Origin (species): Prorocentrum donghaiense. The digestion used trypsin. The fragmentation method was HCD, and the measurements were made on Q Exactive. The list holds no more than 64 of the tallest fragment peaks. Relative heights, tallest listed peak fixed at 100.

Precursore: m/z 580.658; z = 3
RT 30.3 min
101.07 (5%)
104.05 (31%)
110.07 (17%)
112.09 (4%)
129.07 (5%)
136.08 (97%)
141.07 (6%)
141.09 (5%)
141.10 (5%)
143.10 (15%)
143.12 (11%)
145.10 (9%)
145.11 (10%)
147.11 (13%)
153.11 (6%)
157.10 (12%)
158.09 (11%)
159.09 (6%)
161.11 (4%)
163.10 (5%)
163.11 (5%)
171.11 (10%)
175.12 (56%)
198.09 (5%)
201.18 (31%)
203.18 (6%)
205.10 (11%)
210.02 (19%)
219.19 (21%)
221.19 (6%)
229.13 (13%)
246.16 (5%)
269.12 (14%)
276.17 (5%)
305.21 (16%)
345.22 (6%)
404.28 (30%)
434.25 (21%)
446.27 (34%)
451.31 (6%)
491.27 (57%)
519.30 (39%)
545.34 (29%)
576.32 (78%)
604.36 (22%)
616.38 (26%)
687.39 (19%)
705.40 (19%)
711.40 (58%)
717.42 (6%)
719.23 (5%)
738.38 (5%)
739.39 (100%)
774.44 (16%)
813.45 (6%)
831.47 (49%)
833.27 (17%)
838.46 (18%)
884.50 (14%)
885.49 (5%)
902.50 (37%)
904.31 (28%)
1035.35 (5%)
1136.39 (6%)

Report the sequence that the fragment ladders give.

Precursor m/z 580.658, charge 3+, neutral mass 1738.952 Da.

y-ion series, C-terminus onward, starting at 19.018 (water plus a proton):
y1 175.12: +156.10 = R
y2 246.16: +71.04 = A
y3 345.22: +99.06 = V
y4 446.27: +101.05 = T
y5 545.34: +99.07 = V
y6 616.38: +71.04 = A
y7 717.42: +101.04 = T
y8 774.44: +57.02 = G
y9 831.47: +57.03 = G
y10 902.50: +71.03 = A
What remains between the final y ion and the whole peptide (MH+)? 837.46 = a gap, left open

For the b series, read from the N-terminus and start from a proton (1.007):
b1 404.28: +403.27 = V with the terminal +304.21
b2 519.30: +115.02 = D
b3 576.32: +57.02 = G
b4 739.39: +163.07 = Y
b5 838.46: +99.07 = V

Peptide matched to the spectrum: [iTRAQ8plex]-VDGYVAGGTAVTVAR, computed mass 1738.952 Da.

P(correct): 0.99
Identified fragments: 739.39 b4 | 136.08 Imm-Y | 576.32 b3 | 711.40 a4 | 175.12 y1 | 831.47 y9 | 519.30 b2 | 902.50 y10 | 446.27 y4 | 404.28 b1 | 545.34 y5 | 616.38 y6 | 838.46 b5 | 774.44 y8 | 305.21 cleaved tag | 884.50 y10-H2O | 229.13 y2-NH3 | 158.09 y1-NH3 | 143.12 int. VA-CO | 171.11 int. VA | 345.22 y3 | 717.42 y7 | 813.45 y9-H2O | 246.16 y2 | 129.07 int. AG | 101.07 int. AG-CO | 112.09 Imm-R-NH3